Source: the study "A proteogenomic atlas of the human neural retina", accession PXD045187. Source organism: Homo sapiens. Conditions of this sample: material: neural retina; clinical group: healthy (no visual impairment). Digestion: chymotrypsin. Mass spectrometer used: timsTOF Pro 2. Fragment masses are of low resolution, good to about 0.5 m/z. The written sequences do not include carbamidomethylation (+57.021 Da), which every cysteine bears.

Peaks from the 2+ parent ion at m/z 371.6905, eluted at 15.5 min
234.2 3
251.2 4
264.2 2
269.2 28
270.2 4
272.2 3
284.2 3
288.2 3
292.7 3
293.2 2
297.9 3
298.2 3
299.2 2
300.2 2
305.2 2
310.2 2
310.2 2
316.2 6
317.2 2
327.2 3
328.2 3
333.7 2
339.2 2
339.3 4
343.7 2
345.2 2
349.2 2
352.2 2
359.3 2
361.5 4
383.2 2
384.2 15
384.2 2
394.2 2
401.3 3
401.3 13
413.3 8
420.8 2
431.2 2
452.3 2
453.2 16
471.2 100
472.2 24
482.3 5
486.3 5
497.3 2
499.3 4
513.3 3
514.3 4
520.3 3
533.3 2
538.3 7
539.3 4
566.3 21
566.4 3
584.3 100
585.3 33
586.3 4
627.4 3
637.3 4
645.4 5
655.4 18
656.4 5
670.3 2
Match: SALSDLH
Conf.: 95%
Mods: none | Formula: C31H51N9O12 | Calculated monoisotopic mass: 741.3657 Da | Error: +1.0 ppm | Explained intensity: 70% | Bonds covered: 5 of 6 | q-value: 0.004 | From protein: Hemoglobin subunit alpha (HBA1, P69905) | Taxon: Homo sapiens | Measured neutral mass: 741.366 Da | Specificity: one end was not made by the enzyme | Order not shown by the fragments: L6-H7
Fragment assignments:
| m/z | ion |
|---|---|
| 584.3 | y5 |
| 471.2 | y4 |
| 585.3 | y5 iso1 |
| 269.2 | y2 |
| 472.2 | y4 iso1 |
| 566.3 | y5-H2O |
| 655.4 | y6 |
| 453.2 | y4-H2O |
| 384.2 | y3 |
| 656.4 | y6 iso1 |
| 251.2 | y2-H2O |
| 637.3 | y6-H2O |
| 272.2 | b3 |
| 359.3 | b4 |